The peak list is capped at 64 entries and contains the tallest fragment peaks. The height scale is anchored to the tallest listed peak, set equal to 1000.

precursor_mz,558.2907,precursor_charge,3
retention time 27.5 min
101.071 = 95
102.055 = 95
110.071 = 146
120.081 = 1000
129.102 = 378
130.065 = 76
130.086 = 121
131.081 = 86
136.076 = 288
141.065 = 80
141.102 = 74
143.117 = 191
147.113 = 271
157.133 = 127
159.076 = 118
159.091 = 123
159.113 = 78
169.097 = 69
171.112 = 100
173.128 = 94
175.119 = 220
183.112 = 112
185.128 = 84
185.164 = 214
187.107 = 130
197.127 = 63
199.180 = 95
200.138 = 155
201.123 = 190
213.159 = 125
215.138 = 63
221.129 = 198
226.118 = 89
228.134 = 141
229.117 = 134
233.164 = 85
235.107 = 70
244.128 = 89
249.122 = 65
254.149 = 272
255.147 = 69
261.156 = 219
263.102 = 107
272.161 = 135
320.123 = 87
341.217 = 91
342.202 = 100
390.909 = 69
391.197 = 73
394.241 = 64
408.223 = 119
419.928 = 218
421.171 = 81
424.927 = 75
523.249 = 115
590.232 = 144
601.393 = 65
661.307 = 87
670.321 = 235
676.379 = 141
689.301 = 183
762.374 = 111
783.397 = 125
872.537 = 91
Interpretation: GTLVTFGDVLFDFNK, confident
Chemical formula: C79H117N17O23
Calculated mass: 1671.8508 Da
Precursor error: -0.3 ppm
Explained intensity: 40%
Cleavages seen: 8 of 14
Measured neutral mass: 1671.850 Da
Order not fixed by the main ion series: G1-T2, V4-V9
Assigned peaks:
ion	m/z
imm(F)	120.081
y1-H2O+	129.102
b3-H2O+	254.149
y1+	147.113
y5+	670.321
y2+	261.156
b3+	272.161
y6+	783.397
y1-NH3+	130.086
y3+	408.223
b2+	159.076
y4+	523.249
y2-NH3+	244.128
internal-FGD	320.123
y2++	131.081
internal-TFGD	421.171
b2-H2O+	141.065
y3-NH3+	391.197

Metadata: The protease used was trypsin. MS/MS on Q Exactive HF, fragmentation by HCD.